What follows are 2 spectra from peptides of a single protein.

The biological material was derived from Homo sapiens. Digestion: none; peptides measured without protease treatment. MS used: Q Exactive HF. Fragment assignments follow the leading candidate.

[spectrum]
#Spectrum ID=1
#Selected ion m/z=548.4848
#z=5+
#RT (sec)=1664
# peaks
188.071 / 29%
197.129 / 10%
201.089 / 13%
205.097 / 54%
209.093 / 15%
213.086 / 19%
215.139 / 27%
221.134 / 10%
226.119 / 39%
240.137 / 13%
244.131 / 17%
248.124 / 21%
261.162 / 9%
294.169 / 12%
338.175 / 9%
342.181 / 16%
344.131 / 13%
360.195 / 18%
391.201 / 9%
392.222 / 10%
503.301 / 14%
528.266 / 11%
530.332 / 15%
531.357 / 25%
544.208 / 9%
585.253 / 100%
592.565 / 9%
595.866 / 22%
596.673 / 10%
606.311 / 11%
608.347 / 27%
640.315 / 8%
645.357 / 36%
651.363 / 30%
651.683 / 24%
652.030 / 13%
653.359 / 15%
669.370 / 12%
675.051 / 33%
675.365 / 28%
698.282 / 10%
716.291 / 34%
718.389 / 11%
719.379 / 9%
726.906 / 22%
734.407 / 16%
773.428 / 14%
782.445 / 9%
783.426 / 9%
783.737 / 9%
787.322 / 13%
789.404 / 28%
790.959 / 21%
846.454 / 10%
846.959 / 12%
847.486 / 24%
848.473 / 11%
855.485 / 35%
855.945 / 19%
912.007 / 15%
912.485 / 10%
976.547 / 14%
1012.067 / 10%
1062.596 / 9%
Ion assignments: 248.12 y2 +TQ | 606.31 y5 +KTE | 734.41 y6 +K | 847.49 y7 +L | 1062.60 y9 +SK | 595.87 y10²⁺ +K | 653.36 y11²⁺ +D | 726.91 y12²⁺ +F | 790.96 y13²⁺ +K | 855.49 y14²⁺ +E | 912.01 y15²⁺ +I | 608.35 y15³⁺ | 976.55 y16²⁺ +E | 651.36 y16³⁺ | 1012.07 y17²⁺ +A | 675.05 y17³⁺ | 789.40 y20³⁺ +PDM | 585.25 b5 | 716.29 b6 +M | 787.32 b7 +A | 718.39 y12-NH3²⁺ | 782.45 y13-NH3²⁺ | 846.45 y14-H2O²⁺ | 846.96 y14-NH3²⁺ | 698.28 b6-H2O | 201.09 AE internal | 213.09 PD internal | 244.13 DK internal | 344.13 PDM internal | 391.20 KFD internal | 544.21 PDMAE internal
Call: [+42.0106]-SDKPDMAEIEKFDKSKLKKTETQ
Probability: 0.98
Other contenders: n/a

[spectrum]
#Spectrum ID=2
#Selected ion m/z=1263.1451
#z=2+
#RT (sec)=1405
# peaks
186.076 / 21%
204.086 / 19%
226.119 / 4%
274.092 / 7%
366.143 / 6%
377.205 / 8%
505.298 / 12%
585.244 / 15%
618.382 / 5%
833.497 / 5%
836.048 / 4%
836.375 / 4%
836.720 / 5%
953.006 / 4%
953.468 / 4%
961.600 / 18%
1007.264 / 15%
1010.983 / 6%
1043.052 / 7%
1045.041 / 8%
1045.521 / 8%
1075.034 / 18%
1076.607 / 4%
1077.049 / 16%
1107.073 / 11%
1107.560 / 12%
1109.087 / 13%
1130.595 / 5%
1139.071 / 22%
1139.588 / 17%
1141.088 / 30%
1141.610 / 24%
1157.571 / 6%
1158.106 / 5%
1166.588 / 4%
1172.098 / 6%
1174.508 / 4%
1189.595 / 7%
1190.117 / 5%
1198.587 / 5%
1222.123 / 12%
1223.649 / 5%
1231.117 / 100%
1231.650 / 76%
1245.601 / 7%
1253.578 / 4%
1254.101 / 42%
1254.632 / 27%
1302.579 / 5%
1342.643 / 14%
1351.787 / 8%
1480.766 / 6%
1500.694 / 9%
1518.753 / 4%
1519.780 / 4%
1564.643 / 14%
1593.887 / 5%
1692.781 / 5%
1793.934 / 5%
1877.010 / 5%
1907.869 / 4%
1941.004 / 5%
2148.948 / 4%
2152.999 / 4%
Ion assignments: 377.21 y3 +KTE | 505.30 y4 +K | 618.38 y5 +L | 833.50 y7 +SK | 961.60 y8 +K | 1076.61 y9 +D | 1223.65 y10 +F | 1351.79 y11 +K | 1480.77 y12 +E | 1593.89 y13 +I | 1793.93 y15 +AE | 1941.00 y16 +M[+15.9949] | 2153.00 y18 +PD | 1077.05 y18²⁺ | 1141.09 y19²⁺ +K | 1198.59 y20²⁺ +D | 585.24 b5 | 1174.51 b10 | 1302.58 b11 +K | 1564.64 b13 +FD | 1692.78 b14 +K | 1907.87 b16 +SK | 1010.98 b17²⁺ +L | 1075.03 b18²⁺ +K | 1139.07 b19²⁺ +K | 1189.60 b20²⁺ +T | 1877.01 y16-CH4SO | 1045.04 y18-CH4SO²⁺ | 1109.09 y19-CH4SO²⁺ | 1190.12 y20-NH3²⁺ | 1130.60 b19-NH3²⁺ | 1231.12 prec-CH4SO²⁺ | 1254.10 prec-H2O²⁺ | 1254.63 prec-NH3²⁺ | 1139.59 b19²⁺ isotope
Call: [+42.0106]-SDKPDM[+15.9949]AEIEKFDKSKLKKTE
Probability: 0.99
Other contenders: n/a

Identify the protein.
Thymosin beta-4 (TMSB4X, P62328).

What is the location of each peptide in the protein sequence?
SDKPDMAEIEKFDKSKLKKTE (2-22), SDKPDMAEIEKFDKSKLKKTETQ (2-24).

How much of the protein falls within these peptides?
In residues: 23 of 44, or 52%.